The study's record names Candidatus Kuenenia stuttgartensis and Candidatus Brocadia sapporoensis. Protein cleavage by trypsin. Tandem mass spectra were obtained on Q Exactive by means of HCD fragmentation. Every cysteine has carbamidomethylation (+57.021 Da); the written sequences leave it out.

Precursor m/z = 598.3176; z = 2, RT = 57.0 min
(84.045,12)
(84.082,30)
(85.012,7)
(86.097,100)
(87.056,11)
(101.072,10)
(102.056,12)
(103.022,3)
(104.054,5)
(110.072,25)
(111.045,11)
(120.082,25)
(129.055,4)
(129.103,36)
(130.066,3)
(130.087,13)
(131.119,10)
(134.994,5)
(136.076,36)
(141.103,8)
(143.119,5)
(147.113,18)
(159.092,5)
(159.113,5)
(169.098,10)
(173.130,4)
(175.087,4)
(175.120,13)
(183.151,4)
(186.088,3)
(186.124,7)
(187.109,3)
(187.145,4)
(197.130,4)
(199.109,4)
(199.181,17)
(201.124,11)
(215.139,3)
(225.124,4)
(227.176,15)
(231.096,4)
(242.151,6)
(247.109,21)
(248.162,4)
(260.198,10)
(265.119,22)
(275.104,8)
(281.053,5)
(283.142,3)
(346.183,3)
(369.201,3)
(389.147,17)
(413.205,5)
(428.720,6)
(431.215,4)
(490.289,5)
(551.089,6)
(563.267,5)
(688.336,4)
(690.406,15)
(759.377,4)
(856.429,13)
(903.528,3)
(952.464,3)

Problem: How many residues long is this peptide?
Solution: It contains 10 residues.

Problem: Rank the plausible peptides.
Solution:
#1 EYNVSLTEIK	secure

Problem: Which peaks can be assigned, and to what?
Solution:
86.097 imm. L/I
129.103 y1-H2O
136.076 imm. Y
84.082 imm. K-NH3
265.119 a2
147.113 y1
389.147 b3-H2O
690.406 y6
130.087 y1-NH3
84.045 imm. E-H2O
102.056 a1
87.056 imm. N
260.198 y2
275.104 b2-H2O
490.289 y4
431.215 internal SLTE
688.336 b6-H2O

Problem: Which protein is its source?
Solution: Dihydrolipoamide acetyltransferase component of pyruvate dehydrogenase complex (sucB, Q1Q664, Kuenenia stuttgartiensis), residues 127 to 136.

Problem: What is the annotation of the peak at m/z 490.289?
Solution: The peak at m/z 490.289 is y4: the last 4 residues (TEIK), charge 1+.

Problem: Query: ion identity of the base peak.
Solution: m/z 86.097, ion imm. L/I, the immonium ion of leucine or isoleucine.